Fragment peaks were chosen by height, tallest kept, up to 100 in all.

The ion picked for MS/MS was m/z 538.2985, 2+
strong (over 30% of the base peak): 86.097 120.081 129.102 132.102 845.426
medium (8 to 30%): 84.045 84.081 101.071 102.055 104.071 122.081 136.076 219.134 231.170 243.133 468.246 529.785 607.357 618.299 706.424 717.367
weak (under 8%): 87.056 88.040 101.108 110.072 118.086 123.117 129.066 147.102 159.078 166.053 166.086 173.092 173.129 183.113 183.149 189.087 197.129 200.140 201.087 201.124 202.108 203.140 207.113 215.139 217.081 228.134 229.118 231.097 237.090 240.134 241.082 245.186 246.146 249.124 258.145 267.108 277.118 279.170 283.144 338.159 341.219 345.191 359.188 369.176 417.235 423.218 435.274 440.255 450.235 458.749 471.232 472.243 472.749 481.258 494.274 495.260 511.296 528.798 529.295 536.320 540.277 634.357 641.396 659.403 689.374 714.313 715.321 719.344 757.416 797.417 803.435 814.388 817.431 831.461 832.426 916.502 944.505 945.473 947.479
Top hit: KETFKYFL (prob. 75%); alternatively something unlisted (prob. 25%)
Fragment assignments:
86.097  Imm-L/I
132.102  y1
120.081  Imm-F
84.081  Imm-K-NH3
84.045  Imm-E-H2O
136.076  Imm-Y
102.055  Imm-E
529.785  prec-NH3^2
359.188  b3
279.170  y2
240.134  b2-H2O
472.749  b7^2
529.295  prec-H2O^2
947.479  y7
540.277  int TFKY
258.145  b2
797.417  b6
634.357  b5
101.108  a1
Probable co-eluting peptide: RQADFVQVL [z=2] - y2 231.170, b4 471.232, b5 618.299, b6 717.367, b7 845.426

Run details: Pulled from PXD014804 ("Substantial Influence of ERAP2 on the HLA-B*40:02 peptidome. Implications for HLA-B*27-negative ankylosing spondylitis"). Taxonomy: Homo sapiens. Sample conditions: strain: HMy2.C1R transfected with HLA-B*40:02; material: B lymphoblastoid cells; extract: HLA class I-bound peptides (W6/32 immunoaffinity, acid elution). Take into account that no protease digestion was applied to these peptides. Peptides were fragmented with HCD and the spectra were recorded on Q Exactive.